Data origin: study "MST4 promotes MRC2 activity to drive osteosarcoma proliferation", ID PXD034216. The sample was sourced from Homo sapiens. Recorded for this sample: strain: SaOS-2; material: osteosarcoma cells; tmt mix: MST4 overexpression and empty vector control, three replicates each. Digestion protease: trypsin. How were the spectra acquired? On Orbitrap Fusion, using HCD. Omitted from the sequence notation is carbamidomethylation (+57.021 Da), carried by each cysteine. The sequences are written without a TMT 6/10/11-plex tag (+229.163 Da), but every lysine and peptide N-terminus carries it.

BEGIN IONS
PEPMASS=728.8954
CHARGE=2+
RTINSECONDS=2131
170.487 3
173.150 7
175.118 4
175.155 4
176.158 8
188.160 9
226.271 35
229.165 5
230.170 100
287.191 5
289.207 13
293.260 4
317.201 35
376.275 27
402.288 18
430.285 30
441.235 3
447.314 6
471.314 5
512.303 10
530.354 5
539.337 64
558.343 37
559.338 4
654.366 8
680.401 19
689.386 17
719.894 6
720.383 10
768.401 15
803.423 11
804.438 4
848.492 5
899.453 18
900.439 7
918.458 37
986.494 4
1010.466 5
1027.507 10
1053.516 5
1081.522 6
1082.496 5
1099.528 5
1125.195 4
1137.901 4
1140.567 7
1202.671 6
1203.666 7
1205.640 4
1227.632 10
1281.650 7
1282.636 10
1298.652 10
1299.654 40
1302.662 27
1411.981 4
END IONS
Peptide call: SLQMNDYK
Confidence in the match: 99%
Alternatives: nothing close
Modified residues: only the fixed ones
Elemental formula: C58[13C]8H107N13[15N]2O19S
Theoretical neutral mass: 1455.7797 Da
Explained intensity: 62%
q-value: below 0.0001
From protein: Mediator of RNA polymerase II transcription subunit 23 (MED23, Q9ULK4)
Species: Homo sapiens
Measured neutral mass: 1455.776 Da
Order not fixed by the main ion series: none
Assignments: cleaved tag at 230.170, a1 at 289.207, b1 at 317.201, y1 at 376.275, a2 at 402.288, b2 at 430.285, a3 at 530.354, y2 at 539.337, b3 at 558.343, y3 at 654.366, b4 at 689.386, prec-H2O 2+ at 719.894, prec-NH3 2+ at 720.383, y4 at 768.401, b5 at 803.423, y5 at 899.453, b6-H2O at 900.439, b6 at 918.458, y6-NH3 at 1010.466, y6 at 1027.507, a7 at 1053.516, b7 at 1081.522